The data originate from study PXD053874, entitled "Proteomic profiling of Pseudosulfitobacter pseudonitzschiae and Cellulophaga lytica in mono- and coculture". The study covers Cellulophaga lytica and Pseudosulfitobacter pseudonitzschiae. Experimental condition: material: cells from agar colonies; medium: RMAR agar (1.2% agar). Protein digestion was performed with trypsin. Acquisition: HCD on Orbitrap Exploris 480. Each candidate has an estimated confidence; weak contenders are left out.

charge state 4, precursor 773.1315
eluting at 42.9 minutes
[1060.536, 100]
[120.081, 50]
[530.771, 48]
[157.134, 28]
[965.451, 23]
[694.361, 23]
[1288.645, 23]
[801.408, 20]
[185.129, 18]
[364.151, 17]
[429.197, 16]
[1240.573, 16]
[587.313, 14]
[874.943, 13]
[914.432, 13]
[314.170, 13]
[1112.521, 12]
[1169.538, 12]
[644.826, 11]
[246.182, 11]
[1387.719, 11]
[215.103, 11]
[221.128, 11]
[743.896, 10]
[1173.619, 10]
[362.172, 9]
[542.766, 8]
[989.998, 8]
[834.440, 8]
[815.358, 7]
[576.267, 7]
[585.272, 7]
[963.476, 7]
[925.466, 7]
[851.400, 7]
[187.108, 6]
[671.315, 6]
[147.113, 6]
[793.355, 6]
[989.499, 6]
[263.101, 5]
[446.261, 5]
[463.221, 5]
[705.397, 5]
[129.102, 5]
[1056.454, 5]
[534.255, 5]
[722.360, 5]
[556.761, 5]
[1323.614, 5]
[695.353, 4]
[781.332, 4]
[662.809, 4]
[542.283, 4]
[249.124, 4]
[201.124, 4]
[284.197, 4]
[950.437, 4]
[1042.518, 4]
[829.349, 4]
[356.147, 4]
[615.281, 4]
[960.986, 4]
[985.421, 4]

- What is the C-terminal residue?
  Lysine, written K.

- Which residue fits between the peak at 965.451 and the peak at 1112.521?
  It works out to 147.070, which fits phenylalanine (F) (residue mass 147.068).

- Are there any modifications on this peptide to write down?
  The answer is no.

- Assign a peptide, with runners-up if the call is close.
  AIVWHDENFGATFDVVDIPEEMKAEVK
Match confidence: 0.99

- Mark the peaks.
  1060.536 y(9), 120.081 immonium F, 530.771 y(9)^2, 157.134 a(2), 965.451 b(8), 694.361 y(12)^2, 1288.645 y(11), 801.408 y(14)^2, 185.129 b(2), 364.151 internal TFD, 429.197 internal DVVD, 1240.573 b(11), 587.313 y(10)^2, 874.943 y(15)^2, 314.170 internal DVV, 1112.521 b(9), 1169.538 b(10), 644.826 y(11)^2, 246.182 y(2), 1387.719 y(12), 215.103 internal DV, 221.128 internal TF-28, 743.896 y(13)^2, 1173.619 y(10), 362.172 internal FDV, 989.998 y(18)^2 13C, 834.440 y(7), 576.267 b(10)-18^2, 585.272 b(10)^2, 963.476 y(8), 925.466 y(16)^2, 851.400 b(7), 187.108 internal DV-28, 671.315 b(12)^2, 147.113 y(1), 793.355 b(14)-18^2, 989.499 y(18)^2, 263.101 internal FD, 446.261 y(4), 463.221 internal TFDV, 705.397 y(6), 129.102 y(1)-18, 722.360 b(6), 556.761 b(9)^2, 1323.614 b(12)-18, 249.124 internal TF, 284.197 b(3), 950.437 b(17)-17^2, 1042.518 y(9)-18, 356.147 internal PEE, 615.281 internal PEEMK, 960.986 y(17)^2

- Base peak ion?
  m/z 1060.536, ion y(9), the last 9 residues (PEEMKAEVK), charge 1+.

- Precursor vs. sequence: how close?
  The error is +3.8 ppm relative to the theoretical m/z of 773.1286.